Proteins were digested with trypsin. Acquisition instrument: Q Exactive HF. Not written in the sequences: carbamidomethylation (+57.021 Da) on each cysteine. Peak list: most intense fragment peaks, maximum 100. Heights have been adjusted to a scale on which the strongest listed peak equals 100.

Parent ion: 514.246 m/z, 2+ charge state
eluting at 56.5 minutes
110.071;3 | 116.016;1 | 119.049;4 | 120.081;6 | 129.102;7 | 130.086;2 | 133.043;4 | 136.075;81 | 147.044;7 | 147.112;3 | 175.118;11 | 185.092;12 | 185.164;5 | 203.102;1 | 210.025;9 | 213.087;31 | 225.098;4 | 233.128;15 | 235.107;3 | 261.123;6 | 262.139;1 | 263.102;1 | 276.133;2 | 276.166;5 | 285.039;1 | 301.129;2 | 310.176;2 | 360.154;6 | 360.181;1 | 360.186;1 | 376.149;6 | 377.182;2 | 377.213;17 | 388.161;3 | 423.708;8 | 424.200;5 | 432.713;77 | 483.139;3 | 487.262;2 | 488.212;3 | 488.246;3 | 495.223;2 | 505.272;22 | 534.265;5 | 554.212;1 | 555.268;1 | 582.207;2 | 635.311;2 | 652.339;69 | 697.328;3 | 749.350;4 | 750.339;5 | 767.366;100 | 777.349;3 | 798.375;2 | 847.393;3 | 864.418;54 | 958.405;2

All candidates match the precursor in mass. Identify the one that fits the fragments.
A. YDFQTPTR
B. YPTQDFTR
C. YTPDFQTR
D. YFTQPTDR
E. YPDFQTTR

Best fit: E
Matched b and y ions: 4 for A, 6 for B, 4 for C, 4 for D and 10 for E.

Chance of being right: 0.99
Identified fragments: y1 (175.118), y2 (276.166), y3 (377.213), y4 (505.272), y5 (652.339), y6 (767.366), y7 (864.418), y7^2 (432.713), b2 (261.123), b3 (376.149), y3-NH3 (360.186), y4-H2O (487.262), y4-NH3 (488.246), y5-NH3 (635.311), y6-H2O (749.350), y6-NH3 (750.339), y7-NH3 (847.393), y7-H2O^2 (423.708), y7-NH3^2 (424.200), a2 (233.128), int. PD-CO (185.092), int. TT (203.102), int. PD (213.087), int. DF-CO (235.107), int. DF (263.102), int. FQ (276.133), int. PDF (360.154), int. FQT (377.182), int. PDFQ (488.212), Imm-F (120.081), Imm-Y (136.075)